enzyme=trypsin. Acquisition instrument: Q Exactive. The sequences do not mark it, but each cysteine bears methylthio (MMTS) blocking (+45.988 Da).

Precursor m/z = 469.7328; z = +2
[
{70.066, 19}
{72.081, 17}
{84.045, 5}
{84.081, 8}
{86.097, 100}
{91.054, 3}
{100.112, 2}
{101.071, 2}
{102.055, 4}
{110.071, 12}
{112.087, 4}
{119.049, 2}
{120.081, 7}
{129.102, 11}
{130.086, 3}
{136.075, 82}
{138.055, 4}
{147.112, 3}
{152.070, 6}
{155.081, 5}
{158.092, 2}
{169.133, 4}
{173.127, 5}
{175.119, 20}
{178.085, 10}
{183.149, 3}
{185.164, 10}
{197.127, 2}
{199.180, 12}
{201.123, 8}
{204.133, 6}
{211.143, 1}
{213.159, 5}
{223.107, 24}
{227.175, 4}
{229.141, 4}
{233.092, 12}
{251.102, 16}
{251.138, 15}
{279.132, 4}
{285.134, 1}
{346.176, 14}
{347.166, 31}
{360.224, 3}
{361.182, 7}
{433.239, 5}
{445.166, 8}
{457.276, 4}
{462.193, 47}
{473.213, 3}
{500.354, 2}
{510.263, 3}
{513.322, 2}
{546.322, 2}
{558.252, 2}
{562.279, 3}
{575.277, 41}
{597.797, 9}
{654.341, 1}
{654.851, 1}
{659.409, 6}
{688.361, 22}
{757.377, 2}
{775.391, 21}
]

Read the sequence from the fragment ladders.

Taking the precursor at m/z 469.7328 with its charge of 2+, we get a neutral mass of 937.451 Da.

y ladder from the C-terminus, baseline water + proton = 19.018:
y1 175.119: +156.101 = R
y3 347.166: +172.047 = a mass that would fit D + G
y4 462.193: +115.027 = a gap consistent with D
y5 575.277: +113.084 = L/I
y6 688.361: +113.084 = L/I
y7 775.391: +87.030 = S
Going from the last y ion to the whole peptide (MH+): 163.07 = Y

Together the steps give YSLL<gap 115.027><gap 172.047>R, with each open stretch written as its mass. L = Leu or Ile.

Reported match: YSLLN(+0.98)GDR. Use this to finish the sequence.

Gap 115.027 -> N(+0.98) (115.027)
Gap 172.047 -> GD (172.048)
Calculated mass 937.451 Da; observed 937.451 Da.

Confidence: 0.99
Annotation: y(1) 175.12; y(3) 347.17; y(4) 462.19; y(5) 575.28; y(6) 688.36; y(7) 775.39; b(2) 251.10; y(1)-NH3 158.09; y(4)-NH3 445.17; y(5)-NH3 558.25; y(7)-H2O 757.38; b(2)-H2O 233.09; b(3)-H2O 346.18; a(2) 223.11; SL-CO internal 173.13; LL-CO internal 199.18; SL internal 201.12; LL internal 227.18; imm. L/I 86.10; imm. R-NH3 112.09; imm. Y 136.08